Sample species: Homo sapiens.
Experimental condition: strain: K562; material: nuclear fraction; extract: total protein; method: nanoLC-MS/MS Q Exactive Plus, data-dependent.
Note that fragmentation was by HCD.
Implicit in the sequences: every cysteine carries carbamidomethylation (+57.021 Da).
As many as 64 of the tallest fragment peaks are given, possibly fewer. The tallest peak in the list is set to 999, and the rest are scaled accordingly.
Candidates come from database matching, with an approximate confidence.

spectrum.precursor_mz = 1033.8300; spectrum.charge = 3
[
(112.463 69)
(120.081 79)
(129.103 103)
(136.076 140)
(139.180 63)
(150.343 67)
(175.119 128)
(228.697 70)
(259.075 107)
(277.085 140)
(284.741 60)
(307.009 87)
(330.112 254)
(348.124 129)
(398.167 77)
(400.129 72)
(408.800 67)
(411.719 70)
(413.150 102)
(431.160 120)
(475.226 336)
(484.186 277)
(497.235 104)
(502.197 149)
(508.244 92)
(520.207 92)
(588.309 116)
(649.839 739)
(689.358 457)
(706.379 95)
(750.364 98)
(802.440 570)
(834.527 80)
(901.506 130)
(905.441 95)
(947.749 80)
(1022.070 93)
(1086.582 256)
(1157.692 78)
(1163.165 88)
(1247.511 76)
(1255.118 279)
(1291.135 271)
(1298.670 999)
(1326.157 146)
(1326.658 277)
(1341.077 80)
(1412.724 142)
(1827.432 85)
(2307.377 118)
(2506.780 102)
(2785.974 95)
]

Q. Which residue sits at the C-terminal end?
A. The residue is arginine (R).

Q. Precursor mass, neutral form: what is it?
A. Result 3098.468 Da; calc: (m/z − 1.00728) × 3.

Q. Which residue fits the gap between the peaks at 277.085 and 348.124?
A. The distance between the peaks is 71.039, which fits the residue mass of alanine (A), 71.037.

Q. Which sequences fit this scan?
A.
- EM(ox)ATAASSSSLEKSYELPDGQVITIGNER (99%)

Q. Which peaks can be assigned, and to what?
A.
* 175.119 = y1+
* 475.226 = y4+
* 588.309 = y5+
* 689.358 = y6+
* 802.440 = y7+
* 901.506 = y8+
* 1086.582 = y10+
* 1298.670 = y12+
* 649.839 = y12++
* 706.379 = y13++
* 1255.118 = y23++
* 1326.157 = y25++
* 277.085 = b2+
* 348.124 = b3+
* 520.207 = b5+
* 259.075 = b2-H2O+
* 330.112 = b3-H2O+
* 431.160 = b4-H2O+
* 502.197 = b5-H2O+
* 398.167 = internal PDGQ
* 497.235 = internal PDGQV
* 136.076 = Y immonium
* 1326.658 = y25++ iso1

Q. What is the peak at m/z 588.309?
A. The ion observed at m/z 588.309 is y5+. It represents the last 5 residues (IGNER), charge 1+.

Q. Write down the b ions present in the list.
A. b2, b3 and b5.

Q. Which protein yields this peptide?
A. Actin, cytoplasmic 2 (ACTG1, P63261), residues 226 to 254 (shared; other genes: 6).

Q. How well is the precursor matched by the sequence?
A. From the calculated m/z, 1033.8311, an error of -1.0 ppm follows.